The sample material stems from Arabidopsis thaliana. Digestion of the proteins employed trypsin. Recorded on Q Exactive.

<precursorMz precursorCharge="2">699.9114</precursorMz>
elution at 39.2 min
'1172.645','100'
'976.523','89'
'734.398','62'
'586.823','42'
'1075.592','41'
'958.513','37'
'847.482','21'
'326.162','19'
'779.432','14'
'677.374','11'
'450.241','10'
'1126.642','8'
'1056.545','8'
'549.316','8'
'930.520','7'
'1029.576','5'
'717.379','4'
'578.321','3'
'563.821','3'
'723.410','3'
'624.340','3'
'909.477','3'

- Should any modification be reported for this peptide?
  Yes. The peptide carries the following: formylation on T5.

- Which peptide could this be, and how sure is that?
  LIPVT[+27.9949]LGQVFQR - probable, 90%

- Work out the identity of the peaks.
  549.316 -> y4, 586.823 -> y10^2, 624.340 -> int PVT[+27.9949]LGQ, 677.374 -> y5, 734.398 -> y6, 847.482 -> y7, 958.513 -> y8-18, 976.523 -> y8, 1075.592 -> y9, 1172.645 -> y10